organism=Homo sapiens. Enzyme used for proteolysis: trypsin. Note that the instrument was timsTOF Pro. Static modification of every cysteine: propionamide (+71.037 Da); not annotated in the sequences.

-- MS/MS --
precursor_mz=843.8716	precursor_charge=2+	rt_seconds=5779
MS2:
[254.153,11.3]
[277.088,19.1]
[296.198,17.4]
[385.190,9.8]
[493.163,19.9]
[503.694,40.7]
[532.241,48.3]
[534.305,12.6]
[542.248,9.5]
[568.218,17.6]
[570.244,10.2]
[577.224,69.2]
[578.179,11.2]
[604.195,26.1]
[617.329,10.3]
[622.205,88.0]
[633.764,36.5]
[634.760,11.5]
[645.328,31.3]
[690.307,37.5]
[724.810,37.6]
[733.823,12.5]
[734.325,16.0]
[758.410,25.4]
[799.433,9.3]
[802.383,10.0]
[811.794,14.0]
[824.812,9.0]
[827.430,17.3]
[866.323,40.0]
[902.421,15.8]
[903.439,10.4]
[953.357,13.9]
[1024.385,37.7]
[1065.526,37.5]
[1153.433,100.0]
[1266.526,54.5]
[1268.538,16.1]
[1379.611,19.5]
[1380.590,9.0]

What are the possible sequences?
{"M(+15.99)EDTEPFSAELLSAM": "99%"}

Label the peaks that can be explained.
277.088 → b2
493.163 → b4
532.241 → PFSAE internal
534.305 → y5
604.195 → b5-H2O
622.205 → b5
645.328 → y6-H2O
866.323 → b7
953.357 → b8
1024.385 → b9
1065.526 → y10
1153.433 → b10
1266.526 → b11
1379.611 → b12

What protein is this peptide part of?
Guanine nucleotide-binding protein G(o) subunit alpha (GNAO1, P09471), residues 114 to 128.

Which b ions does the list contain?
b2, b4, b5, b7, b8, b9, b10, b11 and b12.

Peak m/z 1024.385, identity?
The identity of the m/z 1024.385 peak is b9: the first 9 residues (MEDTEPFSA), charge 1+.